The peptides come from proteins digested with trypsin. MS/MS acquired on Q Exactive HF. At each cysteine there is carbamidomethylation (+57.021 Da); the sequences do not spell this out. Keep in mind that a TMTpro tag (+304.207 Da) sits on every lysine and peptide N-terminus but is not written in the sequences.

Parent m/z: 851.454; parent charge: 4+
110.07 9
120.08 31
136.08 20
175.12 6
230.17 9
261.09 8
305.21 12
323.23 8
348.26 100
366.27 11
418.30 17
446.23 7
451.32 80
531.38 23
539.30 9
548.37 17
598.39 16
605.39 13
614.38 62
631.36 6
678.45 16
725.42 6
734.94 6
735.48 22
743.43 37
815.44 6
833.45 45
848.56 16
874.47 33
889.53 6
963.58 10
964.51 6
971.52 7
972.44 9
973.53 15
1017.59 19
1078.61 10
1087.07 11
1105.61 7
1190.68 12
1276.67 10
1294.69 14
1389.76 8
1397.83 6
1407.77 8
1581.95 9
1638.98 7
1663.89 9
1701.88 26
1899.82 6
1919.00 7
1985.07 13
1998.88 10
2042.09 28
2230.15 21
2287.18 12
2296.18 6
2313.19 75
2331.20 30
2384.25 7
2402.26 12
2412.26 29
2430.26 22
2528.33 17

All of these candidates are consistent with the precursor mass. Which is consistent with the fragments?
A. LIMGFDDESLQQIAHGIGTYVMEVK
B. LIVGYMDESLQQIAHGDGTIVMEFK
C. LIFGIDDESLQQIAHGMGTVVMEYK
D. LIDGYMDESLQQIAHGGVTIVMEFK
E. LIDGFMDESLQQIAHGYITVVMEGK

Option C.

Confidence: 99%
Matched peaks: y(1) (451.32), b(19)-H2O (2313.19), y(2) (614.38), y(3) (743.43), y(4) (874.47), imm(F) (120.08), b(19) (2331.20), b(20)-H2O (2412.26), b(16) (2042.09), b(2) (531.38), b(20) (2430.26), b(4) (735.48), b(18) (2230.15), imm(Y) (136.08), b(1) (418.30), b(5) (848.56), b(3) (678.45), y(5) (973.53), b(9) (1294.69), b(15) (1985.07), a(20) (2402.26), whole tag (305.21), b(17)++ (1087.07), b(6) (963.58), b(9)-H2O (1276.67), b(7) (1078.61), imm(H) (110.07), b(12) (1663.89), internal ME (261.09), b(10)-H2O (1389.76), b(10) (1407.77), y(3)-H2O (725.42)